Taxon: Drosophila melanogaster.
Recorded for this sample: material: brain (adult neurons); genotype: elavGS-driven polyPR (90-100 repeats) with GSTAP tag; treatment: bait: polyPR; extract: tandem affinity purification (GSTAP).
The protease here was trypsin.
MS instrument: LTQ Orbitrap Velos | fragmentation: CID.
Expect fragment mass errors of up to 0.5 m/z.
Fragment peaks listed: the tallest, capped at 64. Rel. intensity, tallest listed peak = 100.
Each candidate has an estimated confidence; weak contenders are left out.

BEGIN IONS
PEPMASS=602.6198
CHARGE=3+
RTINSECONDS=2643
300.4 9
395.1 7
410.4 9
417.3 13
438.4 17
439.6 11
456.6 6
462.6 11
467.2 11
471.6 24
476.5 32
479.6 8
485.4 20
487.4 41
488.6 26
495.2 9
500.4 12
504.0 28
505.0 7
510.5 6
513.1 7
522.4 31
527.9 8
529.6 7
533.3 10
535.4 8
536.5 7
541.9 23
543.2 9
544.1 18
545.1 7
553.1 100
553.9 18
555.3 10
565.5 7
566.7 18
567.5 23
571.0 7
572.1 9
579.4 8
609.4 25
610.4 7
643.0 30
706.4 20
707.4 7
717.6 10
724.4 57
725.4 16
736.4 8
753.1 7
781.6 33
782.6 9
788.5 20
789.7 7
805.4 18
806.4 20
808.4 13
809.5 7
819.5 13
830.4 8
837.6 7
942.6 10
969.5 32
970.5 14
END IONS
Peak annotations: 522.4: y4+ | 609.4: y5+ +S | 724.4: y6+ +D | 837.6: y7+ +L | 806.4: b7+ | 969.5: b8+ +Y | 485.4: b8++ | 541.9: b9++ +L | 643.0: b11++ +DS | 819.5: y7-H2O+ | 535.4: y9-H2O++ | 830.4: y14-H2O++ | 476.5: b8-H2O++ | 610.4: y5+ isotope | 725.4: y6+ isotope | 970.5: b8+ isotope
Rank 1: (cam)-ASRPYSSYLDSPSYR 55%
Neutral mass: 1804.838 Da